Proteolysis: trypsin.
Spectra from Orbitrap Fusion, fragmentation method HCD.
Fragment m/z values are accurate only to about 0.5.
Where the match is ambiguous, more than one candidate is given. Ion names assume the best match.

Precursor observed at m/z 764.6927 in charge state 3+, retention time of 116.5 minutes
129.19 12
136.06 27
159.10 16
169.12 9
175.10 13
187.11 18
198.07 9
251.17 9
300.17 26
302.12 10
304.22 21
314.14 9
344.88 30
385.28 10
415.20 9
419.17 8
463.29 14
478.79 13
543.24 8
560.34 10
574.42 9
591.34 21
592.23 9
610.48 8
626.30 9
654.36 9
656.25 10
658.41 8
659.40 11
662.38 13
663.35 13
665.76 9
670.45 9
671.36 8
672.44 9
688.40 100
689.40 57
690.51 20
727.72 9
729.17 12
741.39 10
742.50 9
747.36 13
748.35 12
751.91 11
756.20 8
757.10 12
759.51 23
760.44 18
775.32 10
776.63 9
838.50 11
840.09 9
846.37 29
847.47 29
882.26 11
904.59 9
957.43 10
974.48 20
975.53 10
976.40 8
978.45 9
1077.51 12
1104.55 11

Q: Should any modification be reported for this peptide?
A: No, nothing to report.

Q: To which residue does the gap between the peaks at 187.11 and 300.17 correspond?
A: The residue matching the gap of 113.06 is leucine or isoleucine (L/I), residue mass 113.08.

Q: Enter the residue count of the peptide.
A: 21 residues long.

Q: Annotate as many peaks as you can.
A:
- 175.10: y(1) +R
- 304.22: y(2) +E
- 419.17: y(3) +D
- 688.40: y(6) +PAT
- 344.88: y(6)++
- 846.37: y(8) +SA
- 974.48: y(9) +Q
- 187.11: b(2) +DA
- 300.17: b(3) +L
- 463.29: b(4) +Y
- 662.38: b(6) +QA
- 741.39: y(7)-H2O
- 169.12: b(2)-H2O
- 159.10: a(2)
- 591.34: y(5) or b(5)
- 759.51: y(7) or y(14)++
- 136.06: immonium Y
- 689.40: y(6) isotope
- 975.53: y(9) isotope

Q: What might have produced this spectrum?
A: DALYQAIDDALEQSAPATDER 0.99

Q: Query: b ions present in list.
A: b2, b3, b4 and b6.